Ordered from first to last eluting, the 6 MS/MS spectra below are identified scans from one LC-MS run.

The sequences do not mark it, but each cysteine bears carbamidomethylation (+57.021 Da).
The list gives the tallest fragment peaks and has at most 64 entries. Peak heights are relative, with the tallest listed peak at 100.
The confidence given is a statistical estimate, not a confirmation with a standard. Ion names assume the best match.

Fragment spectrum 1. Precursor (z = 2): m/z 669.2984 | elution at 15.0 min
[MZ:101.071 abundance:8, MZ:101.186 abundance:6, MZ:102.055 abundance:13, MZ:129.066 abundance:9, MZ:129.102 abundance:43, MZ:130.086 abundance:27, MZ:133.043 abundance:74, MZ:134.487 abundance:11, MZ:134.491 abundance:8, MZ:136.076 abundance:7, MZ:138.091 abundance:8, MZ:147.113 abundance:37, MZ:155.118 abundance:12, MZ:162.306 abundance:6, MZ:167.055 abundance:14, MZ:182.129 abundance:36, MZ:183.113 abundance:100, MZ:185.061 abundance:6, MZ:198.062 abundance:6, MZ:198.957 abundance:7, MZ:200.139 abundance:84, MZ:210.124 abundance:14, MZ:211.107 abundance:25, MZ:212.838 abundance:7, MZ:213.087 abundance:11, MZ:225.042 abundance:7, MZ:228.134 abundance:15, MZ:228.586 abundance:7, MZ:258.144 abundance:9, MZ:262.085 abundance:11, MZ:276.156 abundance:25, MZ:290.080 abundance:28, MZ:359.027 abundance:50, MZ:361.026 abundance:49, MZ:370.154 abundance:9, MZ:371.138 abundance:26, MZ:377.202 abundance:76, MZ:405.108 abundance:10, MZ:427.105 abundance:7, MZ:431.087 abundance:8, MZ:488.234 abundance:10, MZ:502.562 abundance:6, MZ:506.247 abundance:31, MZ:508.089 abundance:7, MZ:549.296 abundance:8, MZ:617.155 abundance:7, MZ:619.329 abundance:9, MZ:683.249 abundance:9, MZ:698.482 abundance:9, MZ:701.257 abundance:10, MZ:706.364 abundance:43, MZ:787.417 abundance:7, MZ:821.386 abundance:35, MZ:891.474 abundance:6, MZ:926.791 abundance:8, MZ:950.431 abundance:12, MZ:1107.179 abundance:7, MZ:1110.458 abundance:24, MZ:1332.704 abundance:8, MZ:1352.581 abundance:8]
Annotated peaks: {"147.113": "y1", "276.156": "y2", "377.202": "y3", "506.247": "y4", "619.329": "y5", "706.364": "y6", "821.386": "y7", "950.431": "y8", "1110.458": "y9", "228.134": "b2", "129.102": "y1-18", "130.086": "y1-17", "258.144": "y2-18", "488.234": "y4-18", "210.124": "b2-18", "211.107": "b2-17", "370.154": "b3-18", "371.138": "b3-17", "701.257": "b6-18", "101.071": "a1", "200.139": "a2", "262.085": "internal-CE-28", "290.080": "internal-CE", "405.108": "internal-CED", "102.055": "immonium E", "133.043": "immonium C(cam)"}
Top hit: QVCEDSLETEK
ID confidence: high, 99%
Monoisotopic mass: 1336.5817 Da | Precursor mass error: +0.4 ppm | Backbone bonds with an ion: 9 of 10 | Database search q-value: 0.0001 | Protein: Target of EGR1 protein 1 (Toe1, Q9D2E2)

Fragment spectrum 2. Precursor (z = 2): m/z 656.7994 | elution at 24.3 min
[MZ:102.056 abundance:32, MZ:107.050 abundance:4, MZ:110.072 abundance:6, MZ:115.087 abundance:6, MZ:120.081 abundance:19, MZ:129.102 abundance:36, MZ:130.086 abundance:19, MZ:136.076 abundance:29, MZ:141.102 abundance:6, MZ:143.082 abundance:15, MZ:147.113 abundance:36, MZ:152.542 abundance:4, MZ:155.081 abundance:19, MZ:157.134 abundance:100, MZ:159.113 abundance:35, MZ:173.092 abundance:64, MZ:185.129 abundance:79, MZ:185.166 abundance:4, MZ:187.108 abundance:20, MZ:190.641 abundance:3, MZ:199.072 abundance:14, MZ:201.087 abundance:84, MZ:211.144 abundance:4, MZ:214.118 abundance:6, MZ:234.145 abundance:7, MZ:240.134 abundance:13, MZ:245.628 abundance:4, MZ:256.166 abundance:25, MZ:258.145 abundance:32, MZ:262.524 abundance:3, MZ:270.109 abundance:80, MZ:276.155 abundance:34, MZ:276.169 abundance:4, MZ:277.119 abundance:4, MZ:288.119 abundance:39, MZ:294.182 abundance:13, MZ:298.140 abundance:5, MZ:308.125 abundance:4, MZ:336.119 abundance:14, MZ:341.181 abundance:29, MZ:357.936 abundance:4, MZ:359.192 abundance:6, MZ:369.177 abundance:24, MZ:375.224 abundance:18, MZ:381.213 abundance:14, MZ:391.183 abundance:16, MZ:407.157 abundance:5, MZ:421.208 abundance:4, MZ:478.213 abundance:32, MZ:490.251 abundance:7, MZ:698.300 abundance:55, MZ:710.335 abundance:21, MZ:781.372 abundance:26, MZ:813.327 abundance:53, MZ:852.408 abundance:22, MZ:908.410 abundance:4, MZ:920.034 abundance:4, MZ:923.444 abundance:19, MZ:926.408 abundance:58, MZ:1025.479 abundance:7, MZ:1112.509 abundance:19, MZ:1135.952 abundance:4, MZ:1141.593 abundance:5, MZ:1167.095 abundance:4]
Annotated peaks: {"147.113": "y1", "276.155": "y2", "391.183": "y3", "478.213": "y4", "698.300": "y6", "813.327": "y7", "926.408": "y8", "1025.479": "y9", "1112.509": "y10", "201.087": "b2", "288.119": "b3", "129.102": "y1-18", "130.086": "y1-17", "258.145": "y2-18", "270.109": "b3-18", "369.177": "b4-18", "173.092": "a2", "159.113": "internal-SV-28", "187.108": "internal-SV", "308.125": "internal-GYS", "336.119": "internal-DGY", "102.056": "immonium E", "136.076": "immonium Y"}
Top hit: AESVIDGYSDEK
ID confidence: high, 99%
Monoisotopic mass: 1311.5830 Da | Precursor mass error: +0.9 ppm | Backbone bonds with an ion: 9 of 11 | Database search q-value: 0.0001 | Protein: A-kinase anchor protein 9 (Akap9, Q70FJ1)

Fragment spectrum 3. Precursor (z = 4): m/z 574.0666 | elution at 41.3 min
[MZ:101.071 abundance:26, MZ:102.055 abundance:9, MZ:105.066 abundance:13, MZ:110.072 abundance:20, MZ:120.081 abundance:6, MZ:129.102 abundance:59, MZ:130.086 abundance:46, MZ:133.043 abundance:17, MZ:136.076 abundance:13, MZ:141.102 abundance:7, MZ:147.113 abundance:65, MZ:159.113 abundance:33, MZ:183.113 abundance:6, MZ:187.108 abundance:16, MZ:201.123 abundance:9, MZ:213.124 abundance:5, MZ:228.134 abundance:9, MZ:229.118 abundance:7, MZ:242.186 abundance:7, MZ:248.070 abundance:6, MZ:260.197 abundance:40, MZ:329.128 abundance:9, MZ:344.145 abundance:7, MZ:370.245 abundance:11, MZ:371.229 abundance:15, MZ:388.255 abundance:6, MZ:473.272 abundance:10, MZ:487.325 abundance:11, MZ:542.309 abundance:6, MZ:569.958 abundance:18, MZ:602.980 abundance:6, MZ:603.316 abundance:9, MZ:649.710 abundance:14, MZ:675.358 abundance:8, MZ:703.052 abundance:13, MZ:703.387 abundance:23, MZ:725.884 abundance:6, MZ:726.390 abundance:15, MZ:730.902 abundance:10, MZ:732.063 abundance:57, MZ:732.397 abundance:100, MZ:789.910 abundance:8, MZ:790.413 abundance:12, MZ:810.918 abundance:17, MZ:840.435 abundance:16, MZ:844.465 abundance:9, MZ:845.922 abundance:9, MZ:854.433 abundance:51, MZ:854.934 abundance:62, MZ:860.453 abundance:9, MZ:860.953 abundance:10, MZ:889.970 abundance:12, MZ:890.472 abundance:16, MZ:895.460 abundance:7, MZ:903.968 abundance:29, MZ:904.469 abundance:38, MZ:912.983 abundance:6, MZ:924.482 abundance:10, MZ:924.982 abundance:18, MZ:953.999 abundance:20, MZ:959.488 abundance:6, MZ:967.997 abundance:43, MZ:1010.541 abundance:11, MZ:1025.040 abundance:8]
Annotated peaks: {"147.113": "y1", "260.197": "y2", "388.255": "y3", "487.325": "y4", "649.710": "y16^3+", "703.052": "y17^3+", "732.063": "y18^3+", "187.108": "b2", "903.968": "b15^2+", "602.980": "b15^3+", "129.102": "y1-18", "130.086": "y1-17", "242.186": "y2-18", "370.245": "y3-18", "371.229": "y3-17", "675.358": "y11-17^2+", "329.128": "b3-18", "895.460": "b15-17^2+", "159.113": "a2", "101.071": "immonium Q", "102.055": "immonium E", "110.072": "immonium H", "133.043": "immonium C(cam)", "603.316": "b15^3+ isotope", "703.387": "y17^3+ isotope", "732.397": "y18^3+ isotope", "904.469": "b15^2+ isotope"}
Top hit: VSCPRTLIVRHETQEVQIK
ID confidence: fairly high, 90%
Monoisotopic mass: 2292.2372 Da | Precursor mass error: +0.0 ppm | Backbone bonds with an ion: 7 of 18 | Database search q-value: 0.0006

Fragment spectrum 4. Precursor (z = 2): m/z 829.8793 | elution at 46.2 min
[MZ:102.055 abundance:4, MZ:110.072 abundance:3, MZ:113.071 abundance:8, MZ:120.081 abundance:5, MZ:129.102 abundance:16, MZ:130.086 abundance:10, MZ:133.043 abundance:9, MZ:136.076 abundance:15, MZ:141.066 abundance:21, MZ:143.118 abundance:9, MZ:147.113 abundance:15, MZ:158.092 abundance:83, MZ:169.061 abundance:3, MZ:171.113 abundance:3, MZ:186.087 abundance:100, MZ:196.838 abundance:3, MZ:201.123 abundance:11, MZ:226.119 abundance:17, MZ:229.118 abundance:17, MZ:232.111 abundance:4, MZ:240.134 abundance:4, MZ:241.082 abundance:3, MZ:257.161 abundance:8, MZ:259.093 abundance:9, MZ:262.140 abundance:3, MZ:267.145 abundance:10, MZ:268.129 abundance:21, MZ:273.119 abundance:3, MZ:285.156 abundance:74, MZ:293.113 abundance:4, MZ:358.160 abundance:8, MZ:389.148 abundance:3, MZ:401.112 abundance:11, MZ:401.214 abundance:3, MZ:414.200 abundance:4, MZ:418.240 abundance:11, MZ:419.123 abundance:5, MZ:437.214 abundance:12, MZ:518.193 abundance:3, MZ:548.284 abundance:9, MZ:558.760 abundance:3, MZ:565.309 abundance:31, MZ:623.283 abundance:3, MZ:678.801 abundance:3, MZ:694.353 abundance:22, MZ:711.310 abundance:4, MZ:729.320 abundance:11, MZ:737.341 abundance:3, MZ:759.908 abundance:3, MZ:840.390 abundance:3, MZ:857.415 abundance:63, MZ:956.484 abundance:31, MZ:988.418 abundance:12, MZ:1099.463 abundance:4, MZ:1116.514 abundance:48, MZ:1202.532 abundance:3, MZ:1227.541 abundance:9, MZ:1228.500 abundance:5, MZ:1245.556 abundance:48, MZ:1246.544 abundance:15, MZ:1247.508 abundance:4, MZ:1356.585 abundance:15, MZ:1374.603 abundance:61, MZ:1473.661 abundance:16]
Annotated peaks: {"147.113": "y1", "262.140": "y2", "418.240": "y3", "565.309": "y4", "694.353": "y5", "857.415": "y6", "956.484": "y7", "1116.514": "y8", "558.760": "y8^2+", "1245.556": "y9", "623.283": "y9^2+", "1374.603": "y10", "1473.661": "y11", "737.341": "y11^2+", "186.087": "b2", "285.156": "b3", "414.200": "b4", "129.102": "y1-18", "130.086": "y1-17", "401.214": "y3-17", "548.284": "y4-17", "840.390": "y6-17", "1227.541": "y9-18", "1356.585": "y10-18", "678.801": "y10-18^2+", "169.061": "b2-17", "267.145": "b3-18", "268.129": "b3-17", "158.092": "a2", "257.161": "a3", "143.118": "internal-AV-28", "171.113": "internal-AV", "201.123": "internal-VE-28", "229.118": "internal-VE", "241.082": "internal-EE-18", "259.093": "internal-EE", "293.113": "internal-YE", "358.160": "internal-VEE", "389.148": "internal-ECV", "401.112": "internal-EEC-18", "419.123": "internal-EEC", "518.193": "internal-VEEC", "102.055": "immonium E", "120.081": "immonium F", "133.043": "immonium C(cam)", "136.076": "immonium Y"}
Top hit: NAVEECVYEFRDK
ID confidence: high, 99%
Monoisotopic mass: 1657.7406 Da | Precursor mass error: +2.1 ppm | Backbone bonds with an ion: 11 of 12 | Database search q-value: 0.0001 | Protein: Heat shock protein 105 kDa (Hsph1, Q61699)

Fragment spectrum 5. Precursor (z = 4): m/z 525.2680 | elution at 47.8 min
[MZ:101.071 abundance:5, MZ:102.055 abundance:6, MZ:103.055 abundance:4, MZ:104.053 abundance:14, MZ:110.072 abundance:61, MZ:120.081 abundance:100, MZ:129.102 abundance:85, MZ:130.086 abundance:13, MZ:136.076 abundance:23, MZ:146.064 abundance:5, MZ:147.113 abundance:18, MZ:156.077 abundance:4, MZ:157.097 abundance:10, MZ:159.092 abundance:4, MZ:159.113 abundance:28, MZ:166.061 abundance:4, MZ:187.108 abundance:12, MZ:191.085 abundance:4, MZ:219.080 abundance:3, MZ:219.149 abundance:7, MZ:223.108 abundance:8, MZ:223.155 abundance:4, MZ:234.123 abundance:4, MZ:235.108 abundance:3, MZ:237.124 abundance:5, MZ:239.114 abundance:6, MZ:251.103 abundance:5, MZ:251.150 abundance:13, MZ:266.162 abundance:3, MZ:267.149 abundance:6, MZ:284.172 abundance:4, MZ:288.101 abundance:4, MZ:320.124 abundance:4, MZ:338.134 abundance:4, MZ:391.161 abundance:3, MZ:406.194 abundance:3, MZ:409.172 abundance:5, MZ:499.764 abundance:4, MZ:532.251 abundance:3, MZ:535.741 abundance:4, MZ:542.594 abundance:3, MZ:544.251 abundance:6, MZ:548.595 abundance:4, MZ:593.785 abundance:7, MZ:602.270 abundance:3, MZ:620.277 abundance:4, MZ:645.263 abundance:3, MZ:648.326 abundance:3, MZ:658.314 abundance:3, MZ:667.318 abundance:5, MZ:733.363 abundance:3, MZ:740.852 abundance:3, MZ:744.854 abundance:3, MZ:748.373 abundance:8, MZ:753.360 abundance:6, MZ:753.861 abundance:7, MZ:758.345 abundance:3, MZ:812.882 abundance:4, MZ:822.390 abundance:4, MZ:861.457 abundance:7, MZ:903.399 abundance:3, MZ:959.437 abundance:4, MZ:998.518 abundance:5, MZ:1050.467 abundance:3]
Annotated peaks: {"147.113": "y1", "406.194": "y4", "748.373": "y6", "861.457": "y7", "998.518": "y8", "499.764": "y8^2+", "753.360": "y12^2+", "157.097": "b2", "130.086": "y1-17", "744.854": "y12-17^2+", "812.882": "y13-18^2+", "129.102": "a2", "159.113": "internal-VS-28", "187.108": "internal-VS", "223.155": "internal-LH-28", "239.114": "internal-HT", "251.150": "internal-LH", "101.071": "immonium Q", "110.072": "immonium H", "136.076": "immonium Y", "159.092": "immonium W", "753.861": "y12^2+ isotope"}
Top hit: GVSVLHTYQDHLWRSGDK
ID confidence: fairly high, 90%
Monoisotopic mass: 2097.0392 Da | Precursor mass error: +1.8 ppm | Backbone bonds with an ion: 7 of 17 | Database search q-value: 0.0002 | Protein: Eukaryotic translation initiation factor 2D (Eif2d, Q61211)

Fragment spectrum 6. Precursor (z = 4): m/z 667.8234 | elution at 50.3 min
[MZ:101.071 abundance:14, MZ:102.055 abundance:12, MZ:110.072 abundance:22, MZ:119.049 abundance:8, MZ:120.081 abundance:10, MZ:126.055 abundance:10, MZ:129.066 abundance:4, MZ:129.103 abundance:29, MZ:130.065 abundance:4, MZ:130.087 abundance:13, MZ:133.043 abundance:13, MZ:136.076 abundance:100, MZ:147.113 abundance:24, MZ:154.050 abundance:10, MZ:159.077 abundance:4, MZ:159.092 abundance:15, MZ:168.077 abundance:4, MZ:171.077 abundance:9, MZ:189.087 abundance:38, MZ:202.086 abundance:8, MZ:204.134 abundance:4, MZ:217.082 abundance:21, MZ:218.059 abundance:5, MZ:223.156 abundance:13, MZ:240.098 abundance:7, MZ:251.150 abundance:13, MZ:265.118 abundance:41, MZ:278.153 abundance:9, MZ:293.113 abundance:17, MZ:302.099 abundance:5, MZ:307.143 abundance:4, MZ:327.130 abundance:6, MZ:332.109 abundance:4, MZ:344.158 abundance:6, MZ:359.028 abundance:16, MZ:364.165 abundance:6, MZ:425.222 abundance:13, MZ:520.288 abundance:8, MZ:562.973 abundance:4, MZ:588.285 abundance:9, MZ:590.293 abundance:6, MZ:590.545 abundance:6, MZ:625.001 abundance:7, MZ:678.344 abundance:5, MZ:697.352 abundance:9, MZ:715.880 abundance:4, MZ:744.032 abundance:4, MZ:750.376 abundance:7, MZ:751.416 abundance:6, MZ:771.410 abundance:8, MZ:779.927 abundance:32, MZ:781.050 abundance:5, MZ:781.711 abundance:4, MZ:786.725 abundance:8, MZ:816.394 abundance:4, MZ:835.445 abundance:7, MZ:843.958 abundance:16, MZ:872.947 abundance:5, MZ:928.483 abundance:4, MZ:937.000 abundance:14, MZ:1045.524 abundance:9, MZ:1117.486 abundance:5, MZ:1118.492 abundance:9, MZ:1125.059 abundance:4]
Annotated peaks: {"147.113": "y1", "204.134": "y2", "364.165": "y3", "751.416": "y13^2+", "779.927": "y14^2+", "520.288": "y14^3+", "843.958": "y15^2+", "562.973": "y15^3+", "937.000": "y16^2+", "625.001": "y16^3+", "678.344": "y17^3+", "1045.524": "y18^2+", "697.352": "y18^3+", "293.113": "b2", "129.103": "y1-18", "130.087": "y1-17", "771.410": "y14-17^2+", "835.445": "y15-17^2+", "928.483": "y16-17^2+", "265.118": "a2", "159.077": "internal-GT", "171.077": "internal-ST-18", "189.087": "internal-ST", "218.059": "internal-GC", "344.158": "internal-QGTG", "425.222": "internal-GPNR", "101.071": "immonium Q", "102.055": "immonium E", "133.043": "immonium C(cam)", "136.076": "immonium Y", "159.092": "immonium W"}
Top hit: YEQGTGCWQGPNRSTTVRLLCGK
ID confidence: fairly high, 90%
Monoisotopic mass: 2667.2646 Da | Precursor mass error: -0.0 ppm | Backbone bonds with an ion: 10 of 22 | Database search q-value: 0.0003 | Protein: Glucosidase 2 subunit beta (Prkcsh, O08795)

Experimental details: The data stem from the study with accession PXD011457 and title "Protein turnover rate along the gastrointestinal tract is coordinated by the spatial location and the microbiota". Sample from Mus musculus. Sample conditions: fraction: SAX fraction pH 3. Enzyme used for proteolysis: trypsin. Precursors were fragmented using HCD.